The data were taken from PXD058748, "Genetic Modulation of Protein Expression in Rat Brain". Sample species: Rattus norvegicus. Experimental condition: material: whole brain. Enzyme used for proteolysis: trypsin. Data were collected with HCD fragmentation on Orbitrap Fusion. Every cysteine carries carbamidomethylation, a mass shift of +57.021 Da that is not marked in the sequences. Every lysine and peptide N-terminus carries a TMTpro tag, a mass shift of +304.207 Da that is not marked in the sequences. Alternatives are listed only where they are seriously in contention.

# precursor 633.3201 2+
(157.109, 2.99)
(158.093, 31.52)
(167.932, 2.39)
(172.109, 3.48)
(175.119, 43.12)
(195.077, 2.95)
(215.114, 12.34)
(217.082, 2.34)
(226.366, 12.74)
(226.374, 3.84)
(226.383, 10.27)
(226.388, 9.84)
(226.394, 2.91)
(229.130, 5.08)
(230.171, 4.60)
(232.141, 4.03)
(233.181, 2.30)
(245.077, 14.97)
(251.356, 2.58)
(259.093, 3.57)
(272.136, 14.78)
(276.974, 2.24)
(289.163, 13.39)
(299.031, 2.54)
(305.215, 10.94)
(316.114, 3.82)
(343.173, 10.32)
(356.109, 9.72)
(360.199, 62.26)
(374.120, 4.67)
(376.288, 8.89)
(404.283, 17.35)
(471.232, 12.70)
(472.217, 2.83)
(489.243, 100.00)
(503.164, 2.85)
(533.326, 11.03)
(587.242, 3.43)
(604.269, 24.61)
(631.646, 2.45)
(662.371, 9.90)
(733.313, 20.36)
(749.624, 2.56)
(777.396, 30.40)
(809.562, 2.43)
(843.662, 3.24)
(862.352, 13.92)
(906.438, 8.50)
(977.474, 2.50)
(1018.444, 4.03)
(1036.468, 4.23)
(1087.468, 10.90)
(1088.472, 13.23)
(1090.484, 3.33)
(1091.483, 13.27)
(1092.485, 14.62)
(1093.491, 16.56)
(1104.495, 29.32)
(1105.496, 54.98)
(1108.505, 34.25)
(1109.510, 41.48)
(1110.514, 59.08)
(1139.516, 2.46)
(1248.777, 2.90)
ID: VEEDEAGGR
Assignment confidence: almost certain
Elemental formula: C45[13C]7H85N13[15N]2O21 | Theoretical neutral mass: 1264.6220 Da | Mass error: +2.9 ppm | Backbone bonds with an ion: 8 of 8 | Protein: Ubiquitin recognition factor in ER-associated degradation protein 1 (Ufd1, Q9ES53) | Protein positions: 281-289 | Taxon: Rattus norvegicus | Measured neutral mass: 1264.626 Da | Residues whose order the peaks leave open: none
Matched peaks:
y5 489.243
y4 360.199
y1 175.119
y1-NH3 158.093
b4 777.396
y6 604.269
y7 733.313
b1 404.283
internal ED 245.077
y3-NH3 272.136
y8 862.352
y3 289.163
y5-H2O 471.232
y2-NH3 215.114
b2 533.326
whole tag 305.215
y4-NH3 343.173
b3 662.371
internal EED-H2O 356.109
a1 376.288
b5 906.438
internal EED 374.120
y2 232.141
internal DEA 316.114
internal EE 259.093
y6-NH3 587.242
y1-H2O 157.109
internal EEDE 503.164
y5-NH3 472.217
b6 977.474
internal ED-CO 217.082